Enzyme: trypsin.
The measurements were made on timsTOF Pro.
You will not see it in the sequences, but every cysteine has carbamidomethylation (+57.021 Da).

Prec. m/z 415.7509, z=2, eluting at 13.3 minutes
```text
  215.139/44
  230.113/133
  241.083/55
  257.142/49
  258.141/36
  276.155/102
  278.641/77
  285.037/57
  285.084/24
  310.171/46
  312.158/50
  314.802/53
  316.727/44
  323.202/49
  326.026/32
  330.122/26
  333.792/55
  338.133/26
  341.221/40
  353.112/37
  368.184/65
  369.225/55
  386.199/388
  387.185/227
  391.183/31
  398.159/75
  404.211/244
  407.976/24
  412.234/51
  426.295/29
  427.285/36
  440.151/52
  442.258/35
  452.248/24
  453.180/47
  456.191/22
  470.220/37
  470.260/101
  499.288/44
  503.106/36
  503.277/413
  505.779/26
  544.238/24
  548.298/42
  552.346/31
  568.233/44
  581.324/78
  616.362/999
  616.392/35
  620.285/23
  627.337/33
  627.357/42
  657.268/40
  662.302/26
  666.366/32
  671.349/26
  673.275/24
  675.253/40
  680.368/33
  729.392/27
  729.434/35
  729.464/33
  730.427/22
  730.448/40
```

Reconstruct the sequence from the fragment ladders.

From precursor m/z 415.7509 and charge 2+, the neutral mass comes to 829.487 Da.

y series (read from the C-terminus; start 19.018, water plus a proton):
y2 276.155: +257.137 = a gap consistent with E + K, or R + T
y3 404.211: +128.056 = Q
y4 503.277: +99.066 = V
y5 616.362: +113.085 = L/I
y6 729.464: +113.102 = L/I
From the end of the y ladder to the whole peptide (MH+): 101.03 = T

b-ion ladder, read starting at the N-terminus, from a single proton (1.007):
b2 215.139: +214.132 = a gap consistent with L/I + T
b4 427.285: +212.146 = a gap consistent with L/I + V
The whole peptide (MH+ - H2O) lies 385.20 above the last b ion, matching a gap (residues unknown)

From these steps alone: TLLVQ<257.137>. Read L as L or I.

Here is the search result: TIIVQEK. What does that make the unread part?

EK weighs 257.138, for the gap of 257.137.
The whole peptide comes to 829.491 Da, against 829.487 measured.

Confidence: 99%
Fragment matches: 276.155: y2, 404.211: y3, 503.277: y4, 616.362: y5, 729.464: y6, 215.139: b2, 427.285: b4, 258.141: y2-H2O, 386.199: y3-H2O, 387.185: y3-NH3, 666.366: b6-H2O, 470.260: internal IVQE